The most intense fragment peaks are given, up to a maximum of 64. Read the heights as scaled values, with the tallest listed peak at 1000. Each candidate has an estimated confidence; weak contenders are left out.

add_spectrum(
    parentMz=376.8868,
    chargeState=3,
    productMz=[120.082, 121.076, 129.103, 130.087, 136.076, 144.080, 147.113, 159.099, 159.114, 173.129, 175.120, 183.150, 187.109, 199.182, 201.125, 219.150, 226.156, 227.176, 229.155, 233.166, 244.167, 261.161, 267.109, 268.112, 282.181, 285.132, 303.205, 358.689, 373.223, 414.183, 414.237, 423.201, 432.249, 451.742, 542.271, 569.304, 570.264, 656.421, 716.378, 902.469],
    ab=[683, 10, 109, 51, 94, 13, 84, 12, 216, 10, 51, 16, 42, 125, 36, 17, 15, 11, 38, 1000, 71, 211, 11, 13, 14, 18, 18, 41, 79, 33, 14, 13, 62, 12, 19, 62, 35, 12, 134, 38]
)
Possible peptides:
1) LLSVFHEGVK, 0.99
Mods: none
Calculated monoisotopic mass: 1127.6339 Da
Precursor mass error: +4.1 ppm
Bonds covered: 6 of 9
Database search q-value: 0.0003
Stretches of unproven order: S3-V4, G8-V9
Assignments: imm F = 120.082, y6 = 716.378, a2 = 199.182, y1-H2O = 129.103, y1 = 147.113, y4 = 432.249, y5 = 569.304, y1-NH3 = 130.087, y6^2 = 358.689, y2-NH3 = 229.155, y8 = 902.469, y3 = 303.205, y4-H2O = 414.237, internal-HEGV = 423.201, y8^2 = 451.742, b2 = 227.176

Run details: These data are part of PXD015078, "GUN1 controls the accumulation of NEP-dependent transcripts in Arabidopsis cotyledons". The sample was taken from Arabidopsis thaliana. The sample: strain: Col-0; genotype: wild type; material: seedlings (cotyledons); treatment: none (no lincomycin); time: 6 days after sowing; extract: soluble protein fraction. The proteins were cleaved with trypsin. These spectra were measured on Q Exactive.